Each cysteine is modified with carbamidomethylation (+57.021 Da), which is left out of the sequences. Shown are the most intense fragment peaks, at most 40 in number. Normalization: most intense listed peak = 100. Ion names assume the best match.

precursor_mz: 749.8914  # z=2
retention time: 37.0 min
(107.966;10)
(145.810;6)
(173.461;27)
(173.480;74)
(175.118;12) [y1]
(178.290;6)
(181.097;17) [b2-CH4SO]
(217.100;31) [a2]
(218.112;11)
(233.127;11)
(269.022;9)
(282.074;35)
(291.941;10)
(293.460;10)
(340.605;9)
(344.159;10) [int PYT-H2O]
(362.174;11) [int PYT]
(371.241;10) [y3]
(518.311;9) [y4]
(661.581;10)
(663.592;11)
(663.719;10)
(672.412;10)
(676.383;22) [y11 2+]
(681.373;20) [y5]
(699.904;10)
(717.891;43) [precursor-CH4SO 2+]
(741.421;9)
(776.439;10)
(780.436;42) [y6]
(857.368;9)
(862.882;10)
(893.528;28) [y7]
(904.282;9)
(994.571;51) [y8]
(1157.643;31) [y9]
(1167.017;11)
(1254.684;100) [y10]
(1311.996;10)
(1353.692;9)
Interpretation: M(ox)PPYTIVYFPVR
Probability: 99%
PTMs: oxidation on M1
Chemical formula: C73H107N15O17S
Theoretical neutral mass: 1497.7690 Da
Precursor error: -0.5 ppm
Explained intensity: 56%
Bond coverage: 10 of 11
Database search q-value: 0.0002
Source protein: Glutathione S-transferase P 1 (Gstp1, P19157)
Organism: Mus musculus
Measured neutral mass: 1497.768 Da

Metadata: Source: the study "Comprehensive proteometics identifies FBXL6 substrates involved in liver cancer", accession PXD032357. Derived from Mus musculus. Sample details: material: liver tissue; health: hepatocellular carcinoma. Digest: trypsin. Instrument: Orbitrap Fusion, HCD.